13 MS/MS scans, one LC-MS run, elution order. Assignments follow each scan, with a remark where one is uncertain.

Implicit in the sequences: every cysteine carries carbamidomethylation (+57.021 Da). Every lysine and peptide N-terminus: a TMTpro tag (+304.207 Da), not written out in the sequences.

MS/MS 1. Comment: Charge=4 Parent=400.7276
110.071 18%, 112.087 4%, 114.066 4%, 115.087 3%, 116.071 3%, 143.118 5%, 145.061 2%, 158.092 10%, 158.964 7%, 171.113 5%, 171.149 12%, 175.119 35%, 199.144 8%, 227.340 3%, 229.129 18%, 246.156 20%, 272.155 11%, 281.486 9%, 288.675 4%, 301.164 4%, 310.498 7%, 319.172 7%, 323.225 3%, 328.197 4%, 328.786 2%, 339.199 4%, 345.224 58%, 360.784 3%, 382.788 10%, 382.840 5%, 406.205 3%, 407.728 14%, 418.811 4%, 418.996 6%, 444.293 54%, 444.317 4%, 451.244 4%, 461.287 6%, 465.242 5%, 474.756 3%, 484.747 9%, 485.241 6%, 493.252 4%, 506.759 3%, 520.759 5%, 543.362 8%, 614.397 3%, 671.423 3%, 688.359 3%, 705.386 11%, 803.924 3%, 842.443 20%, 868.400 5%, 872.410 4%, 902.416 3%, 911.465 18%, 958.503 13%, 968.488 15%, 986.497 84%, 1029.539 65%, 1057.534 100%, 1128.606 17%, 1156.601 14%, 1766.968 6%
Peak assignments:
| m/z | ion |
|---|---|
| 110.071 | imm(H) |
| 112.087 | imm(R-NH3) |
| 143.118 | int. AV-CO |
| 145.061 | int. SG |
| 158.092 | y_1-NH3 |
| 171.113 | int. AV |
| 171.149 | int. VV-CO |
| 175.119 | y_1 |
| 199.144 | int. VV |
| 229.129 | y_2-NH3 |
| 246.156 | y_2 |
| 281.486 | b_4+++ |
| 288.675 | b_2++ |
| 310.498 | b_5+++ |
| 328.197 | y_3-NH3 |
| 345.224 | y_3 |
| 444.293 | y_4 |
| 465.242 | b_5++ |
| 484.747 | b_6-H2O++ |
| 485.241 | b_6-NH3++ |
| 520.759 | b_7-NH3++ |
| 543.362 | y_5 |
| 614.397 | y_6 |
| 671.423 | y_7 |
| 688.359 | b_3-NH3 |
| 705.386 | b_3 |
| 842.443 | b_4 |
| 911.465 | b_5-H2O |
| 958.503 | a_6 |
| 968.488 | b_6-H2O |
| 986.497 | b_6 |
| 1029.539 | a_7 |
| 1057.534 | b_7 |
| 1128.606 | a_8 |
| 1156.601 | b_8 |
Leading candidate: RDEHSGAVVVAR, probability 99%
Molecular formula: C61[13C]7H115N21[15N]2O21
Taxon: Rattus norvegicus

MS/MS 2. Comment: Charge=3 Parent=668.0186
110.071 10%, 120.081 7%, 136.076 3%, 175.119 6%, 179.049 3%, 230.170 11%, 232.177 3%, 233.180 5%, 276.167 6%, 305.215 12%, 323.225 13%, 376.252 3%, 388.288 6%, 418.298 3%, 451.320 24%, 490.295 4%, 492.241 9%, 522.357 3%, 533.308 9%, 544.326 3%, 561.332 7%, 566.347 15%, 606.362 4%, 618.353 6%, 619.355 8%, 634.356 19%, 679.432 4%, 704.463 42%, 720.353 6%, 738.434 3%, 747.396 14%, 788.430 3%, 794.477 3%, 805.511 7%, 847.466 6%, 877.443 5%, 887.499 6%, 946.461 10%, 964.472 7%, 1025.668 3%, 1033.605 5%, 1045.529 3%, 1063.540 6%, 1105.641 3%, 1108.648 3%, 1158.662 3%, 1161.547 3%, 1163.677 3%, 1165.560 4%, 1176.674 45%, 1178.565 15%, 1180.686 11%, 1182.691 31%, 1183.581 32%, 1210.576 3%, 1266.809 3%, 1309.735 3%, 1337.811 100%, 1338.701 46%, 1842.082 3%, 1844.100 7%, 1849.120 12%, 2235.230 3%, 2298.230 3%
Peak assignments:
| m/z | ion |
|---|---|
| 305.215 | intact tag |
| 376.252 | b_1 |
| 451.320 | y_1 |
| 490.295 | b_2 |
| 561.332 | b_3 |
| 566.347 | y_2 |
| 618.353 | b_4 |
| 679.432 | y_3 |
| 747.396 | b_5 |
Leading candidate: ANAGEESVM[Oxidation]NLDK, probability 90%
Molecular formula: C71[13C]14H142N18[15N]4O30S
Taxon: Rattus norvegicus

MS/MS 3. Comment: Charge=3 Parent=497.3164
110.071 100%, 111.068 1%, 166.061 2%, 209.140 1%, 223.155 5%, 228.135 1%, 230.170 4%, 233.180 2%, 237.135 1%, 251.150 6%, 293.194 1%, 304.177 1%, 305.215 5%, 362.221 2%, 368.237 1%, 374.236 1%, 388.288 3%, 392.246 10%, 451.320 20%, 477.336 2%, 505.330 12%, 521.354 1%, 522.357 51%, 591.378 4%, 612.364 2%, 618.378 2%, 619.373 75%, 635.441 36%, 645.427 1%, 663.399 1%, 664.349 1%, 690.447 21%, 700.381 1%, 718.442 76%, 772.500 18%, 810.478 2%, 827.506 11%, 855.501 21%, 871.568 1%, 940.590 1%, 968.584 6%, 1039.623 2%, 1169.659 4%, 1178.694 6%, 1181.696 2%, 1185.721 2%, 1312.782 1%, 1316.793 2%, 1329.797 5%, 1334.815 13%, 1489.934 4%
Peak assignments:
| m/z | ion |
|---|---|
| 110.071 | imm(H) |
| 209.140 | int. VH-CO |
| 223.155 | int. HL-CO |
| 237.135 | int. VH |
| 251.150 | int. HL |
| 305.215 | intact tag |
| 451.320 | y_1 |
| 505.330 | y_2-NH3 |
| 522.357 | y_2 |
| 591.378 | a_3 |
| 619.373 | b_3 |
| 635.441 | y_3 |
| 690.447 | a_4 |
| 718.442 | b_4 |
| 772.500 | y_4 |
| 827.506 | a_5 |
| 855.501 | b_5 |
| 871.568 | y_5 |
| 940.590 | a_6 |
| 968.584 | b_6 |
| 1039.623 | b_7 |
| 1489.934 | prec |
Leading candidate: NTVVHLAK, probability 65%; or NTVHVLAK, probability 10%

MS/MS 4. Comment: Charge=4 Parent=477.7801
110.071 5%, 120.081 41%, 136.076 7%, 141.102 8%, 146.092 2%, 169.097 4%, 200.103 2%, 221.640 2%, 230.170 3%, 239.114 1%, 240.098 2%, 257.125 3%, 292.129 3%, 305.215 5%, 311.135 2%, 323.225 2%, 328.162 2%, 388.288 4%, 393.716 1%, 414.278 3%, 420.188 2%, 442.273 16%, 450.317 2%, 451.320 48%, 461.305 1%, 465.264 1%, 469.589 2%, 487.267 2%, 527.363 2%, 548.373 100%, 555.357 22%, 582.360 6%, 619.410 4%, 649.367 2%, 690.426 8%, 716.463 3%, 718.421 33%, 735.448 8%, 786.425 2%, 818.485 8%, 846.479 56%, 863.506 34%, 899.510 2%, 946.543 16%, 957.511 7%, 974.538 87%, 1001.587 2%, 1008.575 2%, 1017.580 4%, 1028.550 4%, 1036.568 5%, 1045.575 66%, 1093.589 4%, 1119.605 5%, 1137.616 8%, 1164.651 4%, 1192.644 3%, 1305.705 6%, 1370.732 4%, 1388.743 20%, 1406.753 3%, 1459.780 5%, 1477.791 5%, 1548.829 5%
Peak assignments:
| m/z | ion |
|---|---|
| 110.071 | imm(H) |
| 120.081 | imm(F) |
| 136.076 | imm(Y) |
| 141.102 | int. PA-CO |
| 169.097 | int. PA |
| 200.103 | int. QA |
| 221.640 | b_1++ |
| 257.125 | int. QQ |
| 292.129 | int. YQ |
| 305.215 | intact tag |
| 328.162 | int. QQA |
| 414.278 | a_1 |
| 420.188 | int. YQQ |
| 442.273 | b_1 |
| 451.320 | y_1 |
| 527.363 | a_2 |
| 548.373 | y_2 |
| 555.357 | b_2 |
| 619.410 | y_3 |
| 690.426 | a_3 |
| 716.463 | y_4 |
| 718.421 | b_3 |
| 818.485 | a_4 |
| 846.479 | b_4 |
| 946.543 | a_5 |
| 957.511 | b_5-NH3 |
| 974.538 | b_5 |
| 1017.580 | a_6 |
| 1028.550 | b_6-NH3 |
| 1045.575 | b_6 |
| 1164.651 | a_7 |
| 1192.644 | b_7 |
Leading candidate: HLYQQAFPAPK, probability 99%
Molecular formula: C78[13C]14H140N18[15N]4O21
Taxon: Rattus norvegicus

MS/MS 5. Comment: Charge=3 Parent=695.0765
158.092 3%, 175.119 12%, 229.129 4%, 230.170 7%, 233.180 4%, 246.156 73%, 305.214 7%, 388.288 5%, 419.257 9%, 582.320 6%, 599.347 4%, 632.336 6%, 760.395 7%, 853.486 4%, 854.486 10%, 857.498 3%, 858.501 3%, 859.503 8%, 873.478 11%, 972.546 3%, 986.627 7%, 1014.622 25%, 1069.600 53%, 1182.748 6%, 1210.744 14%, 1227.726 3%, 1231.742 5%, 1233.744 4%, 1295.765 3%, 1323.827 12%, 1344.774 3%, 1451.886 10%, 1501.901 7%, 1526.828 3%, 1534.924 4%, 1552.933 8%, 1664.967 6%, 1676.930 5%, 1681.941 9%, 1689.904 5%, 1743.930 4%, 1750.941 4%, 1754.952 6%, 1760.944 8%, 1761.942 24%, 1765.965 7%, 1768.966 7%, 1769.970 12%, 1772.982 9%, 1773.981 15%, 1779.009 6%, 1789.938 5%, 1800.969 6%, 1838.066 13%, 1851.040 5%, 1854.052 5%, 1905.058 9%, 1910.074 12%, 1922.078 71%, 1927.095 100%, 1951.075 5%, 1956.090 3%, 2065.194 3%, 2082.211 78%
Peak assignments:
| m/z | ion |
|---|---|
| 158.092 | y_1-NH3 |
| 175.119 | y_1 |
| 229.129 | y_2-NH3 |
| 246.156 | y_2 |
| 305.214 | intact tag |
| 419.257 | b_1 |
| 582.320 | b_2 |
| 632.336 | y_6 |
| 760.395 | y_7 |
| 873.478 | y_8 |
| 972.546 | y_9 |
| 986.627 | a_3 |
| 1014.622 | b_3 |
| 1069.600 | y_10 |
| 1182.748 | a_5 |
| 1210.744 | b_5 |
| 1323.827 | b_6 |
| 1451.886 | b_7 |
| 1501.901 | y_11 |
| 1534.924 | b_8-H2O |
| 1552.933 | b_8 |
| 1664.967 | y_12 |
| 1838.066 | b_11 |
Leading candidate: NYKPVLQTIGDAR, probability 99%
Molecular formula: C81[13C]14H157N21[15N]4O26

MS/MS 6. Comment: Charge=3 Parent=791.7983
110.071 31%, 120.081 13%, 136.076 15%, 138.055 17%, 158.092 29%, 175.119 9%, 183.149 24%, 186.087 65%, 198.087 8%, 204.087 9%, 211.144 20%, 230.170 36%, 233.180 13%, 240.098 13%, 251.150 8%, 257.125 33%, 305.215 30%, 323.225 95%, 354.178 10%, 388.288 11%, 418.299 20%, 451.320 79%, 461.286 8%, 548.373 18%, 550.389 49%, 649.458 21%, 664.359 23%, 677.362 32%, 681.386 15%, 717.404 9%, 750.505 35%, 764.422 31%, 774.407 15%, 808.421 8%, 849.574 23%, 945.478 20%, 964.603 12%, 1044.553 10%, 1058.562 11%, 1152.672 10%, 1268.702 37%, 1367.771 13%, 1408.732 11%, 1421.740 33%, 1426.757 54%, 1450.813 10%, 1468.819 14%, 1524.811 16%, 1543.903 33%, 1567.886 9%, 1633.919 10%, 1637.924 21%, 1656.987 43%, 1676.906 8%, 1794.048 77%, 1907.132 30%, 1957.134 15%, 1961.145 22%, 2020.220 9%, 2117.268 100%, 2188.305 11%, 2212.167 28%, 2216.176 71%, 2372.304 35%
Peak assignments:
| m/z | ion |
|---|---|
| 110.071 | imm(H) |
| 305.215 | intact tag |
| 451.320 | y_1 |
| 550.389 | y_2 |
| 649.458 | y_3 |
| 750.505 | y_4 |
| 849.574 | y_5 |
| 964.603 | y_6 |
| 1152.672 | y_8 |
| 1524.811 | b_12 |
Leading candidate: NAAPILHLSGMDVTVVK, probability 90%
Molecular formula: C94[13C]14H183N23[15N]4O29S

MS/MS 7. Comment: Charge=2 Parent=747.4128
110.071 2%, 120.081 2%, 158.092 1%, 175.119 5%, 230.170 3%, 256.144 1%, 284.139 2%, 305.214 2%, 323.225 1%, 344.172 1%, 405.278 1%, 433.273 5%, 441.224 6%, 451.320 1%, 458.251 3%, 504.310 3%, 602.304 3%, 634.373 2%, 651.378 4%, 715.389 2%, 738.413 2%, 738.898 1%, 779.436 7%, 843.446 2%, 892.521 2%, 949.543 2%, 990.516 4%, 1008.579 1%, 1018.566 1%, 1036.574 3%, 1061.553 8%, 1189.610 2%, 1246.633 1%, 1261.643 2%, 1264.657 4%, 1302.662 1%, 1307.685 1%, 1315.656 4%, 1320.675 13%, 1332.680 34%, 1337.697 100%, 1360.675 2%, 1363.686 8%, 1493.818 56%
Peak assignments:
| m/z | ion |
|---|---|
| 120.081 | imm(F) |
| 158.092 | y_1-NH3 |
| 175.119 | y_1 |
| 305.214 | intact tag |
| 344.172 | y_2-NH3 |
| 405.278 | a_1 |
| 433.273 | b_1 |
| 441.224 | y_3-NH3 |
| 458.251 | y_3 |
| 504.310 | b_2 |
| 602.304 | y_5 |
| 651.378 | b_3 |
| 715.389 | y_6 |
| 738.413 | prec-H2O++ |
| 738.898 | prec-NH3++ |
| 779.436 | b_4 |
| 843.446 | y_7 |
| 892.521 | b_5 |
| 949.543 | b_6 |
| 990.516 | y_8 |
| 1008.579 | a_7 |
| 1018.566 | b_7-H2O |
| 1036.574 | b_7 |
| 1061.553 | y_9 |
| 1493.818 | prec |
Leading candidate: QAFQIGSPWR, probability 99%
Molecular formula: C63[13C]7H105N17[15N]2O17

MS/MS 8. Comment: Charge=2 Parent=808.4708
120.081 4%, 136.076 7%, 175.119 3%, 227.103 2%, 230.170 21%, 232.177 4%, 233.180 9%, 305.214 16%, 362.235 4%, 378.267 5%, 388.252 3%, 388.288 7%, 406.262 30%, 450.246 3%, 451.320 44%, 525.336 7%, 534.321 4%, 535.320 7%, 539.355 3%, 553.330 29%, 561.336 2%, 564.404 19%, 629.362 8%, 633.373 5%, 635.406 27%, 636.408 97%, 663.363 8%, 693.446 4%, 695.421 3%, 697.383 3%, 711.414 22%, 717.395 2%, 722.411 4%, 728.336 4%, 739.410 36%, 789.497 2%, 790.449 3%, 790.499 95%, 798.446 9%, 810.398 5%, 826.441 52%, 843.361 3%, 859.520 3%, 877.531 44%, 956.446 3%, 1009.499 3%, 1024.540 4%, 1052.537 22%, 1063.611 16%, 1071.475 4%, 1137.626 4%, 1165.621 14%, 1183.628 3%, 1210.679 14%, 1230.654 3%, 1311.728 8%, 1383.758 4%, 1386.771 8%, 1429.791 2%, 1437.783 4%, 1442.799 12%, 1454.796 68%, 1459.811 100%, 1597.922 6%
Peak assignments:
| m/z | ion |
|---|---|
| 120.081 | imm(F) |
| 227.103 | int. PE |
| 305.214 | intact tag |
| 378.267 | a_1 |
| 406.262 | b_1 |
| 451.320 | y_1 |
| 525.336 | a_2 |
| 535.320 | b_2-H2O |
| 553.330 | b_2 |
| 564.404 | y_2 |
| 693.446 | y_3 |
| 711.414 | a_3 |
| 739.410 | b_3 |
| 790.499 | y_4 |
| 798.446 | a_4 |
| 826.441 | b_4 |
| 859.520 | y_5-H2O |
| 877.531 | y_5 |
| 1024.540 | a_6 |
| 1052.537 | b_6 |
| 1063.611 | y_6 |
| 1137.626 | a_7 |
| 1165.621 | b_7 |
| 1210.679 | y_7 |
Leading candidate: TFWSPELK, probability 99%
Molecular formula: C65[13C]14H120N12[15N]4O19
Likely co-fragmented peptide: SAAEM[Oxidation]YGSSFDLDYDFQR (3+, m/z 808.03): y_1 175.119, y_3 450.246, b_3 534.321, b_4 663.363, y_5 728.336, b_5 810.398, y_6 843.361, y_7 956.446, y_8 1071.475

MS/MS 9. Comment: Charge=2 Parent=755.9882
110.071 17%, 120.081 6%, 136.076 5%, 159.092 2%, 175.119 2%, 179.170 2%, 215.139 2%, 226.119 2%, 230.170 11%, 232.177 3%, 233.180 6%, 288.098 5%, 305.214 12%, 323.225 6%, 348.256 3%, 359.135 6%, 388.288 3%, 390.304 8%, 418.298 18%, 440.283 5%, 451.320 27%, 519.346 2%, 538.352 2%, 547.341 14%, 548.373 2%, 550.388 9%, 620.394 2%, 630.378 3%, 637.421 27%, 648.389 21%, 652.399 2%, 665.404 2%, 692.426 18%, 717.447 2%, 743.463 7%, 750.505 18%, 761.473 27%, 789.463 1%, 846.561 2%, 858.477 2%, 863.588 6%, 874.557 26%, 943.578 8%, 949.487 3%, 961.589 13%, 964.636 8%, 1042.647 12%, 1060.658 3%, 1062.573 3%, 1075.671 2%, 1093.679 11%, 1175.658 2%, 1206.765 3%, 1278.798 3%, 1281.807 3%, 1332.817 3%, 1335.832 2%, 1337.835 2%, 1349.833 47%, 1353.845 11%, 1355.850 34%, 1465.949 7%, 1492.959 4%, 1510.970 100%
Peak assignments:
| m/z | ion |
|---|---|
| 215.139 | int. TI |
| 305.214 | intact tag |
| 390.304 | a_1 |
| 418.298 | b_1 |
| 451.320 | y_1 |
| 519.346 | a_2 |
| 547.341 | b_2 |
| 550.388 | y_2 |
| 620.394 | a_3 |
| 630.378 | b_3-H2O |
| 637.421 | y_3 |
| 648.389 | b_3 |
| 743.463 | b_4-H2O |
| 750.505 | y_4 |
| 761.473 | b_4 |
| 846.561 | y_5-NH3 |
| 863.588 | y_5 |
| 874.557 | b_5 |
| 943.578 | b_6-H2O |
| 961.589 | b_6 |
| 964.636 | y_6 |
| 1042.647 | b_7-H2O |
| 1060.658 | b_7 |
| 1075.671 | y_7-H2O |
| 1093.679 | y_7 |
| 1510.970 | prec |
Leading candidate: IETIISVK, probability 99%
Molecular formula: C57[13C]14H125N11[15N]4O19
Taxon: Rattus norvegicus

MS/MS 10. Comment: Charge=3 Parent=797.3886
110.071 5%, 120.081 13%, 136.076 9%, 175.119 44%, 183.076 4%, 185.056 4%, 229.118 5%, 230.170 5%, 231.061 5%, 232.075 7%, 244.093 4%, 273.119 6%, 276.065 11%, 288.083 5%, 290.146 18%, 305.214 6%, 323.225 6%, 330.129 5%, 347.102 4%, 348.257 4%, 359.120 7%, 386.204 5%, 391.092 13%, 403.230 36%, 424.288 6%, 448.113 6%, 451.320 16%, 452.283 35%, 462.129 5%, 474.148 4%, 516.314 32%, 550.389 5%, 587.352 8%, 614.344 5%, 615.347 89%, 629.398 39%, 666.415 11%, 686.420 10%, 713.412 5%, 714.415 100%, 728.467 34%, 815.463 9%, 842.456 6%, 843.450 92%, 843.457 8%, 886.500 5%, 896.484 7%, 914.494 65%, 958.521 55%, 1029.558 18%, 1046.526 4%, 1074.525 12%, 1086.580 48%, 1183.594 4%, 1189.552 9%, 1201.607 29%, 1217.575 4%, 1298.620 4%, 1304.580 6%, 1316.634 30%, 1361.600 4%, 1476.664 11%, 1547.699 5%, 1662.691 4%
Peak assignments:
| m/z | ion |
|---|---|
| 120.081 | imm(F) |
| 136.076 | imm(Y) |
| 175.119 | y_1 |
| 229.118 | int. VE |
| 231.061 | int. DD |
| 232.075 | int. AC |
| 244.093 | int. DGA |
| 273.119 | y_2-NH3 |
| 276.065 | int. CD |
| 288.083 | int. DDG |
| 290.146 | y_2 |
| 305.214 | intact tag |
| 330.129 | int. DDV |
| 347.102 | int. ACD |
| 359.120 | int. DDGA |
| 386.204 | y_3-NH3 |
| 391.092 | int. CDD |
| 403.230 | y_3 |
| 424.288 | a_1 |
| 448.113 | int. CDDG |
| 452.283 | b_1 |
| 462.129 | int. ACDD |
| 516.314 | y_4 |
| 587.352 | a_2 |
| 615.347 | b_2 |
| 629.398 | y_5 |
| 686.420 | a_3 |
| 714.415 | b_3 |
| 728.467 | y_6 |
| 815.463 | a_4 |
| 843.457 | b_4 |
| 886.500 | a_5 |
| 896.484 | b_5-H2O |
| 914.494 | b_5 |
| 958.521 | y_8 |
| 1029.558 | y_9 |
| 1046.526 | a_6 |
| 1074.525 | b_6 |
| 1086.580 | y_10 |
| 1183.594 | y_11-H2O |
| 1189.552 | b_7 |
| 1201.607 | y_11 |
| 1298.620 | y_12-H2O |
| 1304.580 | b_8 |
| 1316.634 | y_12 |
| 1361.600 | b_9 |
| 1476.664 | y_13 |
| 1547.699 | y_14 |
| 1662.691 | b_12 |
Leading candidate: FYVEACDDGADDVLIIDR, probability 99%
Molecular formula: C98[13C]7H161N23[15N]2O36S
Taxon: Rattus norvegicus

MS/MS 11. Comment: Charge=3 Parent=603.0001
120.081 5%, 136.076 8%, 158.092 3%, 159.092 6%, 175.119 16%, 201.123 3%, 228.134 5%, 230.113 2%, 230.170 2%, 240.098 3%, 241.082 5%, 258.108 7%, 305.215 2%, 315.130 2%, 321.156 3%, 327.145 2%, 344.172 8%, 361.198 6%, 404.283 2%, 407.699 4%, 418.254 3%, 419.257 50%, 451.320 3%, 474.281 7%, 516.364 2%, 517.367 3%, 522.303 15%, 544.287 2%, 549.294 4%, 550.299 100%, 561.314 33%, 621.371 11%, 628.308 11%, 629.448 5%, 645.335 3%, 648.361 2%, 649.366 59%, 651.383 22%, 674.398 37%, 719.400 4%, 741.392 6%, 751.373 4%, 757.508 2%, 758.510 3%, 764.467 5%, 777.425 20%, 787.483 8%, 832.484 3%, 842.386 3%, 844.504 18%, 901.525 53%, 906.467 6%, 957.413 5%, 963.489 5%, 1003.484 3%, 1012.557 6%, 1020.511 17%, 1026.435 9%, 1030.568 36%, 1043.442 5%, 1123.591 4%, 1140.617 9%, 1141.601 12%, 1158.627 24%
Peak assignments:
| m/z | ion |
|---|---|
| 158.092 | y_1-NH3 |
| 159.092 | imm(W) |
| 175.119 | y_1 |
| 201.123 | int. LS |
| 228.134 | int. VQ |
| 230.113 | int. QE-CO |
| 240.098 | int. QE-H2O |
| 258.108 | int. QE |
| 305.215 | intact tag |
| 315.130 | int. QEG |
| 344.172 | y_2-NH3 |
| 361.198 | y_2 |
| 419.257 | b_1 |
| 474.281 | y_3 |
| 522.303 | a_2 |
| 544.287 | y_4-NH3 |
| 550.299 | b_2 |
| 561.314 | y_4 |
| 621.371 | a_3 |
| 649.366 | b_3 |
| 674.398 | y_5 |
| 777.425 | b_4 |
| 787.483 | y_6 |
| 844.504 | y_7 |
| 901.525 | y_8 |
| 906.467 | b_5 |
| 963.489 | b_6 |
| 1003.484 | b_7-NH3 |
| 1012.557 | y_9-H2O |
| 1020.511 | b_7 |
| 1030.568 | y_9 |
| 1140.617 | y_10-H2O |
| 1141.601 | y_10-NH3 |
| 1158.627 | y_10 |
Leading candidate: NMVQEGGLLSLWR, probability 99%
Molecular formula: C74[13C]7H132N20[15N]2O22S
Taxon: Rattus norvegicus

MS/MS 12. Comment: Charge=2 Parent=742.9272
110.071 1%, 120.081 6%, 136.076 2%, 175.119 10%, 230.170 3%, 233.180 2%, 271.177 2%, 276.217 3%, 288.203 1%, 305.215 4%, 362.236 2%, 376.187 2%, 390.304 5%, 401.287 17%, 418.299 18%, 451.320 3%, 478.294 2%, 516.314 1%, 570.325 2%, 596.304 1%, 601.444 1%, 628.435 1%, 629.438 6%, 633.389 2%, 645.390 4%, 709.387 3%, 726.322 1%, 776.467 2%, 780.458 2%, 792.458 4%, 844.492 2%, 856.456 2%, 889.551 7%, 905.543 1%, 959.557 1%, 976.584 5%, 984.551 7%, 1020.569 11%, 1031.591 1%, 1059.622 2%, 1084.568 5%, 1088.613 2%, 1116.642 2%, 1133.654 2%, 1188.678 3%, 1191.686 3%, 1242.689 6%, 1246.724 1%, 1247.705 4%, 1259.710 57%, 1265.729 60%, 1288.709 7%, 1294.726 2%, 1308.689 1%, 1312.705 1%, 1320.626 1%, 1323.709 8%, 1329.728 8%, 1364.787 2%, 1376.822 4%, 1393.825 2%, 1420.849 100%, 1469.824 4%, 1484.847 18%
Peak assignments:
| m/z | ion |
|---|---|
| 120.081 | imm(F) |
| 175.119 | y_1 |
| 271.177 | y_2-NH3 |
| 288.203 | y_2 |
| 305.215 | intact tag |
| 362.236 | b_1 |
| 401.287 | y_3 |
| 516.314 | y_4 |
| 596.304 | b_3 |
| 645.390 | b_4-CH4SO |
| 709.387 | b_4 |
| 776.467 | y_6 |
| 792.458 | b_5-CH4SO |
| 856.456 | b_5 |
| 889.551 | y_7 |
| 905.543 | b_6-CH4SO |
| 959.557 | y_8-NH3 |
| 976.584 | y_8 |
| 1020.569 | b_7-CH4SO |
| 1059.622 | y_9-CH4SO |
| 1084.568 | b_7 |
| 1133.654 | b_8-CH4SO |
| 1484.847 | prec |
Leading candidate: GM[Oxidation]SIFLDILR, probability 90%
Molecular formula: C61[13C]7H114N14[15N]2O18S
Taxon: Rattus norvegicus

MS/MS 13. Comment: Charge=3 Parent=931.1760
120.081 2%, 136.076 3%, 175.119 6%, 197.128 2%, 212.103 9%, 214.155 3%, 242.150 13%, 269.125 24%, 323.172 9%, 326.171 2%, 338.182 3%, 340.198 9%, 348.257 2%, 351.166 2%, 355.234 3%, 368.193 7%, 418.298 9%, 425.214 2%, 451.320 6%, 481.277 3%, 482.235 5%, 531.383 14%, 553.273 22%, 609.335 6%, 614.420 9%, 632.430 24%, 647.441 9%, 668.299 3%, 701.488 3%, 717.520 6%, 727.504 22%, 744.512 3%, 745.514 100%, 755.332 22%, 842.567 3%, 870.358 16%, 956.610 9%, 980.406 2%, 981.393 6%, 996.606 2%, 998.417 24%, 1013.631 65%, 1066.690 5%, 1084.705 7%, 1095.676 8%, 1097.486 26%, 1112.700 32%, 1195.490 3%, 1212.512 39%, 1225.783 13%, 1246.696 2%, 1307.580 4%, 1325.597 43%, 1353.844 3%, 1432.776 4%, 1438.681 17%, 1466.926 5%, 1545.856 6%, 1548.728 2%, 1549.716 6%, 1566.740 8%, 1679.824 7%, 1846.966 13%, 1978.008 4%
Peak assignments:
| m/z | ion |
|---|---|
| 136.076 | imm(Y) |
| 175.119 | y_1 |
| 212.103 | int. PN |
| 214.155 | int. LQ-CO |
| 242.150 | int. LQ |
| 269.125 | int. PNG |
| 338.182 | y_2 |
| 355.234 | int. LQI |
| 368.193 | int. PNGV |
| 418.298 | b_1 |
| 425.214 | y_3 |
| 481.277 | int. PNGVL |
| 482.235 | y_4 |
| 531.383 | b_2 |
| 553.273 | y_5 |
| 609.335 | int. PNGVLQ |
| 614.420 | b_3-H2O |
| 632.430 | b_3 |
| 668.299 | y_6 |
| 717.520 | a_4 |
| 727.504 | b_4-H2O |
| 745.514 | b_4 |
| 755.332 | y_7 |
| 842.567 | b_5 |
| 870.358 | y_8 |
| 956.610 | b_6 |
| 980.406 | y_9-H2O |
| 981.393 | y_9-NH3 |
| 996.606 | b_7-NH3 |
| 998.417 | y_9 |
| 1013.631 | b_7 |
| 1084.705 | a_8 |
| 1095.676 | b_8-NH3 |
| 1097.486 | y_10 |
| 1112.700 | b_8 |
| 1195.490 | y_11-NH3 |
| 1212.512 | y_11 |
| 1225.783 | b_9 |
| 1307.580 | y_12-H2O |
| 1325.597 | y_12 |
| 1353.844 | b_10 |
| 1438.681 | y_13 |
| 1466.926 | b_11 |
| 1548.728 | y_14-H2O |
| 1549.716 | y_14-NH3 |
| 1566.740 | y_14 |
| 1679.824 | y_15 |
Leading candidate: LITLPNGVLQILDVQDSDAGSYR, probability 99%
Molecular formula: C117[13C]7H204N30[15N]2O40
Taxon: Rattus norvegicus

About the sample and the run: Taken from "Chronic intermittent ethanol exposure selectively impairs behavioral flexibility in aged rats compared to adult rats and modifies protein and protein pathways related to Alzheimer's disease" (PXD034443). Species of origin: Rattus norvegicus. Sample conditions: material: hippocampus; time: young adult (8 weeks old at start); tmt mix: ethanol gavage and water gavage rats; fraction: 14. Proteolytic enzyme: trypsin. Note that the instrument was Q Exactive HF.